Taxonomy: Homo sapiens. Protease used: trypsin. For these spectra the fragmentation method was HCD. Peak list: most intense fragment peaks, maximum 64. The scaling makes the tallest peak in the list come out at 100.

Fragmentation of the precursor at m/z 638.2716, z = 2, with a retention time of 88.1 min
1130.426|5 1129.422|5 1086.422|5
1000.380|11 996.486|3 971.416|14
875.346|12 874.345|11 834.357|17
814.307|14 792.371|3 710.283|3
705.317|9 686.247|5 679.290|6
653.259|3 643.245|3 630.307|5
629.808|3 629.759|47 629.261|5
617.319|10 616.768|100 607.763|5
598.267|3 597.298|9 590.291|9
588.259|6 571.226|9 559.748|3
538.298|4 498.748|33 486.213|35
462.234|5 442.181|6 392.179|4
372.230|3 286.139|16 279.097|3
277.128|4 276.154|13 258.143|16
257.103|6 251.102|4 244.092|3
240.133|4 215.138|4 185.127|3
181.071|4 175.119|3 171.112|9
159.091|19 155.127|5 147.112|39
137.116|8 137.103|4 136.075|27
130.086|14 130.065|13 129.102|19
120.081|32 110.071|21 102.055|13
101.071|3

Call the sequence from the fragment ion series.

The precursor m/z of 638.2716 at charge 2+ translates to a neutral mass of 1274.529 Da.

y series read C-terminus first; origin at water plus a proton (19.018):
y1 147.112: +128.094 = K
y2 276.154: +129.042 = E
y3 462.234: +186.080 = W
y4 590.291: +128.057 = Q
y5 705.317: +115.026 = D
y6 834.357: +129.040 = E
y7 971.416: +137.059 = H
Remainder from the last y ion to MH+: 304.12 = an unread stretch

Start at 1.007 (a proton) and follow the b series from the N-terminus:
b ion 442.181: +441.174 = an unread stretch
b ion 571.226: +129.045 = E
b ion 686.247: +115.021 = D
b ion 814.307: +128.060 = Q
b ion 1000.380: +186.073 = W
b ion 1129.422: +129.042 = E
What remains between the final b ion and the whole peptide (MH+, less water)? 128.10 = K

Partial sequence: (304.12 Da)HEDQWEK.

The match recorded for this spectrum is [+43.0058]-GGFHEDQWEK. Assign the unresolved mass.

- [+43.0058]-GGF: calculated 304.117, observed 304.12
Whole peptide: calculated 1274.532 Da, measured 1274.529.

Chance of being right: 0.99
Ions assigned:
* 101.071 = imm. Q
* 102.055 = imm. E
* 110.071 = imm. H
* 120.081 = imm. F
* 129.102 = y1-H2O
* 130.086 = y1-NH3
* 147.112 = y1
* 159.091 = imm. W
* 244.092 = internal DQ
* 258.143 = y2-H2O
* 276.154 = y2
* 277.128 = a3
* 442.181 = b4
* 462.234 = y3
* 486.213 = y7++
* 559.748 = y8++
* 571.226 = b5
* 588.259 = y9++
* 590.291 = y4
* 629.261 = prec-H2O++
* 629.759 = prec-NH3++
* 686.247 = b6
* 705.317 = y5
* 814.307 = b7
* 834.357 = y6
* 971.416 = y7
* 1000.380 = b8
* 1129.422 = b9
* 1130.426 = b9 iso1